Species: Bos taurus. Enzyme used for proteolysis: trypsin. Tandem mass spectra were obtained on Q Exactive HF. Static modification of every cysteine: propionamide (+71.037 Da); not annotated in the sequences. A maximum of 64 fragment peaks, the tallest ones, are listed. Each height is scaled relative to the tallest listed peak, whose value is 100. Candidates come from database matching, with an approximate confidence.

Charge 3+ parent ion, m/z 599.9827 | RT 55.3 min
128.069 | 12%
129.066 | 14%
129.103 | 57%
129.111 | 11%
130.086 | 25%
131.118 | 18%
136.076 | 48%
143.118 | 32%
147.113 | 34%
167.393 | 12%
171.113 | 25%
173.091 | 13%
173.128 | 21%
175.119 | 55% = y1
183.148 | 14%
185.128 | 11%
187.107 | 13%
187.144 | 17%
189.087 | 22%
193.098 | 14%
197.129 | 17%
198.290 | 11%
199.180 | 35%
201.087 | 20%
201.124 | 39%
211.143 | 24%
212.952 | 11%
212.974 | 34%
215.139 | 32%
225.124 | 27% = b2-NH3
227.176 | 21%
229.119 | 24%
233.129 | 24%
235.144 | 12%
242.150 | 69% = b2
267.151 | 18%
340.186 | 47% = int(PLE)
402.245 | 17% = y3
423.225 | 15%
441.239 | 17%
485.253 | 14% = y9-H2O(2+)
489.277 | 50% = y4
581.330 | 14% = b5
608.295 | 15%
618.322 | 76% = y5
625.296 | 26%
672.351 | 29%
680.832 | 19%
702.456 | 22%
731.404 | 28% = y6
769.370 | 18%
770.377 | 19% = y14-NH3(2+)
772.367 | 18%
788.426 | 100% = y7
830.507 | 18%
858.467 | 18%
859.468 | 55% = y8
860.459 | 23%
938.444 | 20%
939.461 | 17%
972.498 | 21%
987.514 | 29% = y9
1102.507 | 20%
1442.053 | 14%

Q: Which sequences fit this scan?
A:
1. IQPLETEQAGLESNLR: 0.99

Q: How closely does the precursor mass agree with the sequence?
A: m/z calculated: 599.9829. Resulting error: -0.3 ppm.